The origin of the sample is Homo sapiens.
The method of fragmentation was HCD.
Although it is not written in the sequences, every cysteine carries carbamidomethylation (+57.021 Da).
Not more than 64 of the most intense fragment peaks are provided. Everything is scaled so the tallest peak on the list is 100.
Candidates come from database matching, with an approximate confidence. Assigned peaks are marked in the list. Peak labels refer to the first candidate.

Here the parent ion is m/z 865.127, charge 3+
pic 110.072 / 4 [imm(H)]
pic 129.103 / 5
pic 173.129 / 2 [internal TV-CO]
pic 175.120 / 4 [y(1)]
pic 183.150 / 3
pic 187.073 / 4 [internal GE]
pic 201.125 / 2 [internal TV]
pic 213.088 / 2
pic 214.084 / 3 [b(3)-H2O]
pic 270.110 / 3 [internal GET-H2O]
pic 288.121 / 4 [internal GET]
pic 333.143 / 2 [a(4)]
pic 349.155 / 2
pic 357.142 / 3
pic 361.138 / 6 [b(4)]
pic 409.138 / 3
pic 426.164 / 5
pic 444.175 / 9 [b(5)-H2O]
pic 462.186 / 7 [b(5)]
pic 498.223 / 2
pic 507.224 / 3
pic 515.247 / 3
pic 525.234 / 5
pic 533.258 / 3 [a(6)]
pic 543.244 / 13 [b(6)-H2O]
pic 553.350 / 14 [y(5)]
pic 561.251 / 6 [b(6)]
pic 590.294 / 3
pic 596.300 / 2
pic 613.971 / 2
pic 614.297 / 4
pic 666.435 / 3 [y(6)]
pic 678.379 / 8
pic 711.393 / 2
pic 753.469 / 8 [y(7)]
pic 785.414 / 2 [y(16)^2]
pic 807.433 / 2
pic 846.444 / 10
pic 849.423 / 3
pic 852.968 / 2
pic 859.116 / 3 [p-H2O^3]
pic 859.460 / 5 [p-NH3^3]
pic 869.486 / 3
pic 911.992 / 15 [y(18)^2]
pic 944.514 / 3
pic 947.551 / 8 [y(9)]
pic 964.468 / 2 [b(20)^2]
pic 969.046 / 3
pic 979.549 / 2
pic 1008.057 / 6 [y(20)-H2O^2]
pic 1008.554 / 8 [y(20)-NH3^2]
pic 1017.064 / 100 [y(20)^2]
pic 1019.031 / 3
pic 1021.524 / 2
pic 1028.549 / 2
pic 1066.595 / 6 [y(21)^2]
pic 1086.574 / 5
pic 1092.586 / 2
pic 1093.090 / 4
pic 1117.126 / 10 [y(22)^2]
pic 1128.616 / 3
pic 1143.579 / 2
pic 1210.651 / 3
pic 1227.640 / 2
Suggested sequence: SSGETVPIPRPGPAQGDGHSLPPIAR
Estimated confidence: highly likely, 90%
Molecular formula: C112H181N35O36 | Protein: F-box only protein 42 (FBXO42, Q6P3S6) | Position in protein: 594-619 | Protein's organism: Homo sapiens | Precursor neutral mass: 2592.359 Da | Residues the ladder does not order: S1-E4, P7-I8, P9-R10, P11-D17, G18-H19, P22-A25